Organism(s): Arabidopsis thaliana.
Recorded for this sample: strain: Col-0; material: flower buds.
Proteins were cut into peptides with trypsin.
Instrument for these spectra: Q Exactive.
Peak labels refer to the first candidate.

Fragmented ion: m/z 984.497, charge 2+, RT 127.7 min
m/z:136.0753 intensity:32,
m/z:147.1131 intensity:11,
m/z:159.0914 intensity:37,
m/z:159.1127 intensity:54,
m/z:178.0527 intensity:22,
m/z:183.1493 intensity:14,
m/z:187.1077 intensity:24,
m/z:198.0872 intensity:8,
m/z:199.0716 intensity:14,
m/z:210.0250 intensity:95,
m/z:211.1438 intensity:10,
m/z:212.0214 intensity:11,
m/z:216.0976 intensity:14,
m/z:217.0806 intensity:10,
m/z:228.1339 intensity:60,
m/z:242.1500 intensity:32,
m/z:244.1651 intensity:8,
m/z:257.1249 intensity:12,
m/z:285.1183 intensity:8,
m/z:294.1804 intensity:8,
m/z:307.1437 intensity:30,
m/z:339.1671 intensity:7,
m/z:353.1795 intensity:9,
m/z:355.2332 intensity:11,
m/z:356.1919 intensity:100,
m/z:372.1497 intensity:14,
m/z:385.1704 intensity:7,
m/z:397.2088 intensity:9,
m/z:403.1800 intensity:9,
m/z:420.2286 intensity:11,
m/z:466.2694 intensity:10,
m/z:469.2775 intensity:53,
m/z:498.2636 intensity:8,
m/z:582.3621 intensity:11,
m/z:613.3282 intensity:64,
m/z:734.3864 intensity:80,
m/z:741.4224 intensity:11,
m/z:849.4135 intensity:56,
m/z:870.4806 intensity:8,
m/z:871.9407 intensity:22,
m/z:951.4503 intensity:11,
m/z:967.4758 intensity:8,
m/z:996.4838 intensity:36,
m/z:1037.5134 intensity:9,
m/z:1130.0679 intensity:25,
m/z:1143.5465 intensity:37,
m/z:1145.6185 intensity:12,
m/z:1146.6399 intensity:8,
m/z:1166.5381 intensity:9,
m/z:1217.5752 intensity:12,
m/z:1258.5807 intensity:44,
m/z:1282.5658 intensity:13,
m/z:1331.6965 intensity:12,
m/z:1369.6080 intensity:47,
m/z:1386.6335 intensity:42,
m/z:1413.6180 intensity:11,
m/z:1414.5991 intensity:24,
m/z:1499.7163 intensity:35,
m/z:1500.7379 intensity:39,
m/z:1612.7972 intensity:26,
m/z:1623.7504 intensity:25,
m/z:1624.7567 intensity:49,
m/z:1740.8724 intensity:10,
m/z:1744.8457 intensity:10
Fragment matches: 147.11 y1; 228.13 b2; 242.15 QL internal; 257.12 QQ internal; 307.14 y2; 339.17 b3-NH3; 355.23 QLL internal; 356.19 b3; 420.23 y3; 469.28 b4; 582.36 b5; 734.39 y6; 849.41 y7; 996.48 y8; 1143.55 y9; 1217.58 b10-NH3; 1258.58 y10; 1369.61 y11-NH3; 1386.63 y11; 1499.72 y12; 1612.80 y13; 1740.87 y14
Top hit: VQQLLQDFFN(deam)GKELC(cam)K (prob. 99%)
Cleavages seen: 12 of 15 | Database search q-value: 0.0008